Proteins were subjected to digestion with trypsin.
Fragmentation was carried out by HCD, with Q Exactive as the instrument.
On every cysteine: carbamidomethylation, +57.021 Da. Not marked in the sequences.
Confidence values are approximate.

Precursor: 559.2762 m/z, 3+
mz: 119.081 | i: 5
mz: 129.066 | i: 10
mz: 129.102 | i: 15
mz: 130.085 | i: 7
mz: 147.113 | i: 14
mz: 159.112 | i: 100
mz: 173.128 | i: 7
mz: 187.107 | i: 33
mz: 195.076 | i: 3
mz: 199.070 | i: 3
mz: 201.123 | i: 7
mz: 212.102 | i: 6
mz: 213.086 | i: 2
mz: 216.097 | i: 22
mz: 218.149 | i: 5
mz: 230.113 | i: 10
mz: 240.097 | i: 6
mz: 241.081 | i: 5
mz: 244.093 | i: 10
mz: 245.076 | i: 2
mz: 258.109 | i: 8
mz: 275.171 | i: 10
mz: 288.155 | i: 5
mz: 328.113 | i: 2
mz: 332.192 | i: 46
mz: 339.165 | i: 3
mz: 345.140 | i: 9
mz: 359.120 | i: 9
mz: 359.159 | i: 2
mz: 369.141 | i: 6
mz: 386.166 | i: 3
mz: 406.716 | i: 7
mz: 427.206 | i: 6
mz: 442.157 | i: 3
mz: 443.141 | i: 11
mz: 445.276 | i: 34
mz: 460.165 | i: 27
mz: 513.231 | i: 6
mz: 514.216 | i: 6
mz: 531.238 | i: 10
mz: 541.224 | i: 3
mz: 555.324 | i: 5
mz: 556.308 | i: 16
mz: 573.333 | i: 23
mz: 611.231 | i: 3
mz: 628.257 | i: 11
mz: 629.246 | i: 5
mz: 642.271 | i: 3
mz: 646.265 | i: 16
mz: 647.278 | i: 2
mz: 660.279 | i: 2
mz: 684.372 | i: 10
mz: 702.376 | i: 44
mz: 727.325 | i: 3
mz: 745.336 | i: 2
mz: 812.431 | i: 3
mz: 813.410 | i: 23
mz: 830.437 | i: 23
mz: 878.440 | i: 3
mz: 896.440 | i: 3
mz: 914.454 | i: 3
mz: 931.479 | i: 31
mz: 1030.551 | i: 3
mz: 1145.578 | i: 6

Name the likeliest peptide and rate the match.
SVTNEDVTQEQLGGAK
Match confidence: high
Not ruled out: none found

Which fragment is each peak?
147.113 y_1 | 218.149 y_2 | 275.171 y_3 | 332.192 y_4 | 445.276 y_5 | 573.333 y_6 | 702.376 y_7 | 830.437 y_8 | 931.479 y_9 | 1030.551 y_10 | 1145.578 y_11 | 187.107 b_2 | 288.155 b_3 | 531.238 b_5 | 646.265 b_6 | 745.336 b_7 | 129.102 y_1-H2O | 130.085 y_1-NH3 | 201.123 y_2-NH3 | 556.308 y_6-NH3 | 684.372 y_7-H2O | 812.431 y_8-H2O | 813.410 y_8-NH3 | 406.716 y_8-H2O^2 | 914.454 y_9-NH3 | 513.231 b_5-H2O | 514.216 b_5-NH3 | 628.257 b_6-H2O | 629.246 b_6-NH3 | 727.325 b_7-H2O | 159.112 a_2 | 129.066 internal GA | 212.102 internal TQ-H2O | 216.097 internal TN | 230.113 internal TQ | 240.097 internal QE-H2O | 244.093 internal NE | 245.076 internal ED | 258.109 internal QE | 345.140 internal TNE | 359.120 internal NED | 386.166 internal QEQ | 460.165 internal TNED

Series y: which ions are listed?
y1, y2, y3, y4, y5, y6, y7, y8, y9, y10 and y11.

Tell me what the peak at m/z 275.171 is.
You are looking at y_3 at m/z 275.171, which corresponds to the last 3 residues (GAK), charge 1+.